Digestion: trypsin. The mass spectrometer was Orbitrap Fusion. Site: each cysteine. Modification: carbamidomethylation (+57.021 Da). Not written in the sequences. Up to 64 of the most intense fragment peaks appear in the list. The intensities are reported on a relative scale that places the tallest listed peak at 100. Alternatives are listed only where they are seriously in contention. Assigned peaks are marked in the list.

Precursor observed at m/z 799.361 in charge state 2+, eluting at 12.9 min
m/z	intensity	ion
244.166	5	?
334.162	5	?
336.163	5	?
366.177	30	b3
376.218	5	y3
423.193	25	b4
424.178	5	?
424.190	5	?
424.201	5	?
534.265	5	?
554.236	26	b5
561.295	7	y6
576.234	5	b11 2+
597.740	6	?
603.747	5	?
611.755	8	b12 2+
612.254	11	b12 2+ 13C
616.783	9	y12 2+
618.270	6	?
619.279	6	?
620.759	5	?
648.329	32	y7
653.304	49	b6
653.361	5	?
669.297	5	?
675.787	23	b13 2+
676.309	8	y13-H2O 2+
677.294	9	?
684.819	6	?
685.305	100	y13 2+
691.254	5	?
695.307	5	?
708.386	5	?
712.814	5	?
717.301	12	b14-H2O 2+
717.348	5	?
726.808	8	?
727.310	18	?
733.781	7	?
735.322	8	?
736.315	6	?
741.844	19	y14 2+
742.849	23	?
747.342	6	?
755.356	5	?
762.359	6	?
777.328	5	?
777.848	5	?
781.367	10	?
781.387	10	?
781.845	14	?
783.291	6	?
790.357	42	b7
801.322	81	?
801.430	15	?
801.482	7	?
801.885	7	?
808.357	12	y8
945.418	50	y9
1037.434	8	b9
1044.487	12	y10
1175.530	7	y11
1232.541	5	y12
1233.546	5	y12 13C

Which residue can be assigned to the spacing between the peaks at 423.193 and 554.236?
A gap of 131.043 fits methionine (M), residue mass 131.040.

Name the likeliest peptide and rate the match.
DIHGMVHCSGGAQTK [very strong, 99%]

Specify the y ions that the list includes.
y3, y6, y7, y8, y9, y10, y11, y12, y13 and y14.

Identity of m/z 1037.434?
Peak at m/z 1037.434, assigned b9: the first 9 residues (DIHGMVHCS), charge 1+.